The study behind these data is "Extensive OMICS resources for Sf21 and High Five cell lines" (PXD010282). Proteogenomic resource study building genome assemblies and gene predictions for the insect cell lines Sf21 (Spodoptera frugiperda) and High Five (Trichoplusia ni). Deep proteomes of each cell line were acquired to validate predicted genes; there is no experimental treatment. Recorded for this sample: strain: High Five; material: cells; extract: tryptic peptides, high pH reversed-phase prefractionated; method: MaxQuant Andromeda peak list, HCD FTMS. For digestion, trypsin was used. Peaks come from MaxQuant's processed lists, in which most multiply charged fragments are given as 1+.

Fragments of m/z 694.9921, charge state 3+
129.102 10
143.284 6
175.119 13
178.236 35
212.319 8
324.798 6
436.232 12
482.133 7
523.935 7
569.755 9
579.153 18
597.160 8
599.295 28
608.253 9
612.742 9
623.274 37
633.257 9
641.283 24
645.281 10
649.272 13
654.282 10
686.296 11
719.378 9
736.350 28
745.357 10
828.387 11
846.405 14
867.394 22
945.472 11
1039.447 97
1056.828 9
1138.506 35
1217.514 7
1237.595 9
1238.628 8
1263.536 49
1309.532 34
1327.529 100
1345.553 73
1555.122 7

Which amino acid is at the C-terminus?
Arginine, symbol R.

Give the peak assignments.
175.119 = y1, 436.232 = y3, 599.295 = y4, 736.350 = y5, 867.394 = y6, 1039.447 = y8, 1138.506 = y9, 569.755 = y9++, 1237.595 = y10, 745.357 = b7, 846.405 = b8, 945.472 = b9, 828.387 = b8-H2O

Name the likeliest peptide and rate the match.
KQENSSATVVGDMHYFNR (99%)

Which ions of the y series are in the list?
y1, y3, y4, y5, y6, y8, y9 and y10.

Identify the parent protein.
Chromosome transmission fidelity protein 8 homolog (LOC113501352, A0A7E5WDM4, Trichoplusia ni), residues 31 to 48.